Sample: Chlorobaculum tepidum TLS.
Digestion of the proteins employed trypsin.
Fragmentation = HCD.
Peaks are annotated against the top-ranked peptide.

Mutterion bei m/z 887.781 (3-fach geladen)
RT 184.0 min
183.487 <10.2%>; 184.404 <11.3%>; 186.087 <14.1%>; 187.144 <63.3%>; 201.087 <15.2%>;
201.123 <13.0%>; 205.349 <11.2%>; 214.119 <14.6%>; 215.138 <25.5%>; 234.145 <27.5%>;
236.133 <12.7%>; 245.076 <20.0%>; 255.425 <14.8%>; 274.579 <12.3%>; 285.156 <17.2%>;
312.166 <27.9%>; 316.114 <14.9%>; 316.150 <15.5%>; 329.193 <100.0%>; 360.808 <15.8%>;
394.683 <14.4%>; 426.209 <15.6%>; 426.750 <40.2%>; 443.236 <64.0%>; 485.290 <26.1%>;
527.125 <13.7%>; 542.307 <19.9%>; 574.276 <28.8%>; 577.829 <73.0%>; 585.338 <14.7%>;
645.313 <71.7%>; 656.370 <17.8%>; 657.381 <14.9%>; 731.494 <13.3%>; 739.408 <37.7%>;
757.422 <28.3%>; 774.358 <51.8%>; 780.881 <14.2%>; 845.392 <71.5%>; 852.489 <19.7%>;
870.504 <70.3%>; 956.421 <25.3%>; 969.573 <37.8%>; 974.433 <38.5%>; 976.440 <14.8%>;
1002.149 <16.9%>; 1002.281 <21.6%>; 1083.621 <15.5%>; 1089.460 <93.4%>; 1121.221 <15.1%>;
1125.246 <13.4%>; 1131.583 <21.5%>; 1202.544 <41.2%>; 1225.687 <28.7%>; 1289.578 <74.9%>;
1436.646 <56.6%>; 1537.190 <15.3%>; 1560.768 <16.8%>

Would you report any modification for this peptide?
No, there is none to report.

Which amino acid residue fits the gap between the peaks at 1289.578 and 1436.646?
That is a gap of 147.068, so it matches phenylalanine (F) (residue mass 147.068).

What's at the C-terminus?
Arginine (R)

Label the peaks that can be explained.
186.09 (int NA); 187.14 (int TI-28); 201.09 (int EA); 201.12 (int SL); 214.12 (int VN); 215.14 (int TI); 245.08 (int DE); 285.16 (int VNA); 312.17 (b4-18); 316.11 (int DEA); 316.15 (int SLD); 329.19 (y3); 426.21 (y4-17); 426.75 (b10-18^2); 443.24 (y4); 485.29 (b11^2); 542.31 (b12^2); 574.28 (y5); 577.83 (b13^2); 585.34 (b7); 645.31 (y6); 656.37 (b8); 739.41 (b9-18); 757.42 (b9); 774.36 (y7); 845.39 (y8); 852.49 (b10-18); 870.50 (b10); 956.42 (y9-18); 969.57 (b11); 974.43 (y9); 1083.62 (b12); 1089.46 (y10); 1202.54 (y11); 1225.69 (b14); 1289.58 (y12); 1436.65 (y13)

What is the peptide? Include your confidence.
KGGSAIAATIVNAAFSLDEAEAMNPGR
P(correct): 99%

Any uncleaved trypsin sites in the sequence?
Missed sites: 1, after K1.

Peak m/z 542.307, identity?
The m/z 542.307 peak is b12^2, meaning the first 12 residues (KGGSAIAATIVN), charge 2+.

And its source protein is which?
Precorrin-3B C17-methyltransferase/precorrin-8X methylmutase (cbiCH, Q8KFE0), residues 451 to 477.